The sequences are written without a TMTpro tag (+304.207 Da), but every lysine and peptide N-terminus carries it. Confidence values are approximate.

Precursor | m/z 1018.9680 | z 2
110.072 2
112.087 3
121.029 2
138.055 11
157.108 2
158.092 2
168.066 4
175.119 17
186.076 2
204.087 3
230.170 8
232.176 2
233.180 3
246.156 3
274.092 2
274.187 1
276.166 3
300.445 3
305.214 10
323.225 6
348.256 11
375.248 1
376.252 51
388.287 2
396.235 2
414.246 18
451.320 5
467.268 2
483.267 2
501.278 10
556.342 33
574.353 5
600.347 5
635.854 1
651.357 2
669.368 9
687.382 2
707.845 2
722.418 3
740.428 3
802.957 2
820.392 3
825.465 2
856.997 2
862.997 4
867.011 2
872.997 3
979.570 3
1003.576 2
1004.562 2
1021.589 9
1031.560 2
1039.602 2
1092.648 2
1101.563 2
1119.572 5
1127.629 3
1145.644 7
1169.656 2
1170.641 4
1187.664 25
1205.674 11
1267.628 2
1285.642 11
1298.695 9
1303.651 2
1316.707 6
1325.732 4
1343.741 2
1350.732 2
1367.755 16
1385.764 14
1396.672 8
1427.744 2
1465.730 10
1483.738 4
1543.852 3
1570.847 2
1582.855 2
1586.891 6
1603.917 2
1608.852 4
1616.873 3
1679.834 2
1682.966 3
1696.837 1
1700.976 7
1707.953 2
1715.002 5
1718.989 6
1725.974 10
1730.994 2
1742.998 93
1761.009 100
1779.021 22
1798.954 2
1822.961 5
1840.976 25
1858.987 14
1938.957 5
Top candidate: unassigned

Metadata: This one is from Homo sapiens. SP3 digestion with Lys-C/trypsin, serial TiO2 then Fe-NTA phosphopeptide enrichment, TMTpro labelling, high-pH reversed-phase fractionation into 12 fractions, nanoLC C18 on Q Exactive HF-X, MS2 by HCD. Experimental condition: material: left ventricular myocardium. The sample was digested using trypsin. Run on Q Exactive HF-X. Peaks come from MaxQuant's processed lists, in which most multiply charged fragments are given as 1+.